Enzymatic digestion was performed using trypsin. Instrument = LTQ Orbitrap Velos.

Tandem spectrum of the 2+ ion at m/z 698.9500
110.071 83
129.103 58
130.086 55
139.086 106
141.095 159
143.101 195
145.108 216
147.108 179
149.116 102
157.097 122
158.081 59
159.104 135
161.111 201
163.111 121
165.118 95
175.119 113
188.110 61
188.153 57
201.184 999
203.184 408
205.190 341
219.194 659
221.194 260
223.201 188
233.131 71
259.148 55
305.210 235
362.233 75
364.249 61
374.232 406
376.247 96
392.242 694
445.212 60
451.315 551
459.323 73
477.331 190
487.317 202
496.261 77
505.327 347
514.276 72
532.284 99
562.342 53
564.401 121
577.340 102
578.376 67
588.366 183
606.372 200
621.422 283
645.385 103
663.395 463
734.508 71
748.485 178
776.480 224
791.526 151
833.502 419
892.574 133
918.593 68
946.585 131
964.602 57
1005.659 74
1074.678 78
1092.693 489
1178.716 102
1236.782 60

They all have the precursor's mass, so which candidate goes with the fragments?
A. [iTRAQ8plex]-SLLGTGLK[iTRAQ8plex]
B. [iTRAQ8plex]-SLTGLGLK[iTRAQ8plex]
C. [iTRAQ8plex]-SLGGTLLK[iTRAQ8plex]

Candidate B. The counts of b and y ions that match are 10 for A, 14 for B and 9 for C.

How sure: 99%
Matched peaks:
305.210,intact tag
364.249,a1
392.242,b1
451.315,y1
477.331,a2
487.317,b2-H2O
505.327,b2
564.401,y2
578.376,a3
588.366,b3-H2O
606.372,b3
621.422,y3
645.385,b4-H2O
663.395,b4
734.508,y4
748.485,a5
776.480,b5
791.526,y5
833.502,b6
892.574,y6
918.593,a7
946.585,b7
1005.659,y7